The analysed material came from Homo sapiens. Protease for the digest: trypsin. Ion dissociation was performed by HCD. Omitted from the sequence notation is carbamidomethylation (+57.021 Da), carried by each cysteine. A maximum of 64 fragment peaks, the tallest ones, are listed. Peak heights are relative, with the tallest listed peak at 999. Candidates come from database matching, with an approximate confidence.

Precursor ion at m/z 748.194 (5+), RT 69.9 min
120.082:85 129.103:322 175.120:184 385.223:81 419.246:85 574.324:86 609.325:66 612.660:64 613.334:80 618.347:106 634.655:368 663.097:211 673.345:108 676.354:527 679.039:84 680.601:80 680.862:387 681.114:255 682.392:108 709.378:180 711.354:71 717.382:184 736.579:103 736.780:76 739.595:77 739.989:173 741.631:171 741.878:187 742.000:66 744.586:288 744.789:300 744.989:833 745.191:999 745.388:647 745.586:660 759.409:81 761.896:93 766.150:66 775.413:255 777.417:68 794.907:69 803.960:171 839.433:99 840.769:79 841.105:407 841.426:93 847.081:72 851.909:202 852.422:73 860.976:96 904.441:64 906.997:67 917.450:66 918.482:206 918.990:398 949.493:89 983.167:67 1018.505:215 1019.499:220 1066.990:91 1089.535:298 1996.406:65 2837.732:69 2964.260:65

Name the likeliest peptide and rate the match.
RVEPLRNELQKLEDDAKDNQQKANEVEQMIR
Assignment confidence: 99%
Competing matches: n/a

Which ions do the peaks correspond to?
y(1): 175.120
b(3): 385.223
y(3): 419.246
b(14)³⁺: 574.324
y(10)²⁺: 609.325
b(15)³⁺: 612.660
b(10)²⁺: 618.347
y(16)³⁺: 634.655
y(11)²⁺: 673.345
y(5): 676.354
b(17)³⁺: 679.039
b(11)²⁺: 682.392
b(18)³⁺: 717.382
parent-H2O⁵⁺: 744.586
parent-NH3⁵⁺: 744.789
parent-NH3⁵⁺ isotope: 744.989
parent-NH3⁵⁺ 2nd isotope: 745.191
parent-NH3⁵⁺ 3rd isotope: 745.388
y(6): 775.413
b(21)³⁺: 840.769
y(14)²⁺: 851.909
b(14)²⁺: 860.976
y(7): 904.441
b(15)²⁺: 918.482
b(15)²⁺ isotope: 918.990
y(8): 1018.505
y(9): 1089.535

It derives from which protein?
Cytoplasmic dynein 1 heavy chain 1 (DYNC1H1, Q14204), residues 3408 to 3438.